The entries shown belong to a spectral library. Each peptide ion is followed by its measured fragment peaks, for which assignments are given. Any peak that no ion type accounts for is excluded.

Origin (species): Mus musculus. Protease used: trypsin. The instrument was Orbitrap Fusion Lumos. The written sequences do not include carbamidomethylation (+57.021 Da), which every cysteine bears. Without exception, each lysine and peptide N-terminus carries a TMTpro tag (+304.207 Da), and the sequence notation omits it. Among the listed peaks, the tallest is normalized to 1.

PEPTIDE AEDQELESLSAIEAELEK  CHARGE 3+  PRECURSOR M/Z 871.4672
102.056 (0.08) immonium E
215.140 (0.07) EL-CO internal
243.136 (0.19) EL internal
451.322 (0.49) y(1)
505.300 (0.13) b(2)
580.363 (0.39) y(2)
620.324 (0.17) b(3)
693.450 (0.24) y(3)
748.379 (0.29) b(4)
804.491 (0.07) y(4)-H2O
822.482 (0.16) y(4)
877.426 (1.00) b(5)
893.521 (0.14) y(5)
990.502 (0.32) b(6)
1022.574 (0.08) y(6)
1119.552 (0.20) b(7)
1188.573 (0.15) b(8)-H2O
Posterior probability: 99%

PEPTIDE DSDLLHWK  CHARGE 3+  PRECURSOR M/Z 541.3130
110.072 (1.00) immonium H
159.093 (0.10) immonium W
451.323 (0.28) y(1)
622.300 (0.69) b(3)
637.403 (0.30) y(2)
735.385 (0.39) b(4)
774.461 (0.09) y(3)
848.474 (0.17) b(5)
Posterior probability: 99%

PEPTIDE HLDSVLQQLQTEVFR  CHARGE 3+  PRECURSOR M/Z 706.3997
101.072 (0.17) immonium Q
110.072 (0.59) immonium H
120.082 (0.26) immonium F
175.120 (0.24) y(1)
221.642 (0.10) b(1) 2+
305.164 (0.13) y(2)-NH3
335.699 (0.67) b(3) 2+
370.208 (0.91) b(4)-H2O 2+
379.213 (1.00) b(4) 2+
414.281 (0.13) a(1)
419.743 (0.24) b(5)-H2O 2+
428.743 (0.13) b(5) 2+
442.273 (0.52) b(1)
550.306 (0.10) y(4)
555.357 (0.10) b(2)
651.344 (0.23) y(5)
670.388 (0.23) b(3)
739.408 (0.17) b(4)-H2O
757.424 (0.22) b(4)
762.382 (0.10) y(6)-NH3
779.407 (0.37) y(6)
856.494 (0.23) b(5)
892.497 (0.27) y(7)
1020.553 (0.22) y(8)
1131.591 (0.20) y(9)-NH3
1148.617 (0.18) y(9)
Posterior probability: 99%